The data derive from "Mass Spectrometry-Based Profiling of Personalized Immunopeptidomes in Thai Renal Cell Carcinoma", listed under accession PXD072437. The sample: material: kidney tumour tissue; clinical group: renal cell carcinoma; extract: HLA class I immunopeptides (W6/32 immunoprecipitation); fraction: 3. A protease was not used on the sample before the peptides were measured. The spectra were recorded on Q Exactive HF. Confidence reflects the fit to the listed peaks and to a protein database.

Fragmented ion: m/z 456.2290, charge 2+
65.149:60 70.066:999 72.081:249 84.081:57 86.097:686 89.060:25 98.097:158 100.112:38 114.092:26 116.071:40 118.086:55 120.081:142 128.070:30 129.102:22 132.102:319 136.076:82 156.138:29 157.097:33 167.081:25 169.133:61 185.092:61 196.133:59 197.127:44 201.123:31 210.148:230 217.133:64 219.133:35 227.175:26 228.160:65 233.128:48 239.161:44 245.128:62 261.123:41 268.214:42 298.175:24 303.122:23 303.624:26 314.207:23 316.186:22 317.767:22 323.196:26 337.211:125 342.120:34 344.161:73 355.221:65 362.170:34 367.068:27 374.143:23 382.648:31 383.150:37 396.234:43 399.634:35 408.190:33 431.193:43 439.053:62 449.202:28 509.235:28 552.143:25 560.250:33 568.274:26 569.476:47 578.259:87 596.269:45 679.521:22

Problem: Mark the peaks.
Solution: 132.102 (y1) | 219.133 (y2) | 316.186 (y3) | 245.128 (b2) | 408.190 (b3) | 509.235 (b4) | 596.269 (b5) | 114.092 (y1-18) | 201.123 (y2-18) | 298.175 (y3-18) | 578.259 (b5-18) | 217.133 (a2) | 568.274 (a5) | 157.097 (int. SP-28) | 167.081 (int. SP-18) | 185.092 (int. SP) | 233.128 (int. PY-28) | 261.123 (int. PY) | 344.161 (int. PYT-18) | 362.170 (int. PYT) | 449.202 (int. PYTS) | 70.066 (immonium P) | 86.097 (immonium L/I) | 120.081 (immonium F) | 136.076 (immonium Y)

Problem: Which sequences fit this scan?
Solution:
1. FPYTSPSL | confident

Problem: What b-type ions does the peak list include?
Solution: b2, b3, b4 and b5.

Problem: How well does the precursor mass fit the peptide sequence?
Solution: By calculation the m/z is 456.2291, which means an error of -0.2 ppm.

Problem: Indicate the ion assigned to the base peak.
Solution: Ion immonium P is the peak at m/z 70.066: the immonium ion of proline.

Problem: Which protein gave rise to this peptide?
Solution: Fanconi anemia group C protein (FANCC, Q00597), residues 341 to 348.